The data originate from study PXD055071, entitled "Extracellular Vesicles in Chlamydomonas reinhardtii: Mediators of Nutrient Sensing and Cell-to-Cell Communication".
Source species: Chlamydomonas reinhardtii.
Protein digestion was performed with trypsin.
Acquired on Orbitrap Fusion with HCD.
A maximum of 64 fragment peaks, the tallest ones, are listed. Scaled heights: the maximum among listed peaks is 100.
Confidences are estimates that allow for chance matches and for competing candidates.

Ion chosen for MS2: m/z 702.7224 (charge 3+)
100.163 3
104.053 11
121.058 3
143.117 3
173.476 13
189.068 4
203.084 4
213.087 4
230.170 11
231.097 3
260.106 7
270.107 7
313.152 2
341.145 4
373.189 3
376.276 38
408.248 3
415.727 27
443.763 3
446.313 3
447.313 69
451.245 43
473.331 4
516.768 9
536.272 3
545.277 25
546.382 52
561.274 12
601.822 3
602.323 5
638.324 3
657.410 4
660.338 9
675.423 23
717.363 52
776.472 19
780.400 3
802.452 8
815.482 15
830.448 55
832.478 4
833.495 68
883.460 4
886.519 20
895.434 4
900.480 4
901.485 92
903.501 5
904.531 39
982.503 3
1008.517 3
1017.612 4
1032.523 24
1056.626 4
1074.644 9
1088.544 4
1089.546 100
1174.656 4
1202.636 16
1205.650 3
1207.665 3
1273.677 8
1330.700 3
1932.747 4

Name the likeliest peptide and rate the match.
#1 [TMT6plex]-ESDVGLAMGIAGTEVAK[TMT6plex]: near certain

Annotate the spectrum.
{"104.053": "imm(M)", "189.068": "int MG", "203.084": "int AM", "213.087": "int TE-18", "230.170": "intact tag", "231.097": "int TE", "260.106": "int AMG", "373.189": "int GLAM", "376.276": "y1", "408.248": "y6-18^2", "443.763": "y7-18^2", "447.313": "y2", "546.382": "y3", "561.274": "b3", "657.410": "y4-18", "660.338": "b4", "675.423": "y4", "717.363": "b5", "776.472": "y5", "802.452": "a6", "815.482": "y6-18", "830.448": "b6", "833.495": "y6", "886.519": "y7-18", "901.485": "b7", "904.531": "y7", "1017.612": "y8", "1032.523": "b8", "1056.626": "y9-18", "1074.644": "y9", "1089.546": "b9", "1202.636": "b10", "1273.677": "b11", "1330.700": "b12"}

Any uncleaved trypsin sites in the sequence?
It has none.

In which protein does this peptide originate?
Calcium-transporting ATPase (CHLRE_16g681750v5, A0A2K3CV07), residues 726 to 742 (shared; other genes: 3).